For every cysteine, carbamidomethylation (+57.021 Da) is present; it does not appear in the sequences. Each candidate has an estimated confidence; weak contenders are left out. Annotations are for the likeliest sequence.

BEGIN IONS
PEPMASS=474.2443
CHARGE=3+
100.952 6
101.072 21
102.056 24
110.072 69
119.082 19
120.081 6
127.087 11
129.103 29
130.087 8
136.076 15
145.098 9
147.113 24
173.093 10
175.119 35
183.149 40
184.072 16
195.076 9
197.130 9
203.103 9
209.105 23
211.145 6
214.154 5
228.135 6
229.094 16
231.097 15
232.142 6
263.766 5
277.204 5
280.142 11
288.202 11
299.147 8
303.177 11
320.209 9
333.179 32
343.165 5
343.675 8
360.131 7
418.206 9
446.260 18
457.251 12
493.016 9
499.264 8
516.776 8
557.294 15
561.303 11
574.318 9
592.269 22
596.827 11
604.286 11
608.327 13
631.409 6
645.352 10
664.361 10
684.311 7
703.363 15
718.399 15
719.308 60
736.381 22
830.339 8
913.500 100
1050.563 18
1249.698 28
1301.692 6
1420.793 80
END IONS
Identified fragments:
imm Q 101.072
imm E 102.056
imm H 110.072
y1-H2O 129.103
y1-NH3 130.087
y1 147.113
b2 229.094
AAH internal 280.142
y3 333.179
y6-NH3 2+ 343.675
y4 446.260
y8 2+ 457.251
y9-H2O 2+ 516.776
y5-NH3 557.294
y10 2+ 561.303
y5 574.318
y11 2+ 596.827
y6 703.363
y8 913.500
y9 1050.563
Plausible peptides:
#1 NNAAHPIEQIGEK (99%)
Mods: none
Elemental formula: C60H97N19O21
Monoisotopic mass: 1419.7106 Da
Mass error: +0.3 ppm
Matched intensity: 42%
Backbone bonds with an ion: 9 of 12
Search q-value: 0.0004
Measured neutral mass: 1419.711 Da

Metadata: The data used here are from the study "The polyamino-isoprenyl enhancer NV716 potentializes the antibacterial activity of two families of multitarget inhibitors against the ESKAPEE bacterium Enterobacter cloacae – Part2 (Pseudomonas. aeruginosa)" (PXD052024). Organism: Pseudomonas aeruginosa BWHPSA046. The sample: strain: PAO1; material: total cell lysate; extract: streptavidin enrichment of desthiobiotin-clicked proteins. Proteins were subjected to digestion with trypsin. Mass spectrometer: Q Exactive Plus. Multiply charged fragments may be listed at their singly charged m/z, since the data were charge-deconvoluted.